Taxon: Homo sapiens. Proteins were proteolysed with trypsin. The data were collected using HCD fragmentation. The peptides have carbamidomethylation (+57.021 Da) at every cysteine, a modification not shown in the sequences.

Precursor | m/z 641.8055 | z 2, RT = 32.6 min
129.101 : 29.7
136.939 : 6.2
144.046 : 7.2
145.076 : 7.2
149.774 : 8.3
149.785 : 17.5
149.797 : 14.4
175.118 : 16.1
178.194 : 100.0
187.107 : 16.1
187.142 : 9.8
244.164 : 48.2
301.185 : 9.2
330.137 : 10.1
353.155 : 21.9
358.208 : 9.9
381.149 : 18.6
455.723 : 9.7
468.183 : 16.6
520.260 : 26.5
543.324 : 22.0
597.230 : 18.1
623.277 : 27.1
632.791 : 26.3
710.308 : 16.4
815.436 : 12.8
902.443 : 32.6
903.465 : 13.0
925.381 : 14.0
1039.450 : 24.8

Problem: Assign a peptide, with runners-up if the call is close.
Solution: AGDHSELSQNPK
Conf.: high, 99%
Competing matches: none found

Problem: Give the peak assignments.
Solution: 129.10 y1-H2O, 244.16 y2, 353.16 a4, 358.21 y3, 381.15 b4, 468.18 b5, 520.26 y9(2+), 597.23 b6, 632.79 precursor-H2O(2+), 710.31 b7, 815.44 y7, 902.44 y8, 1039.45 b10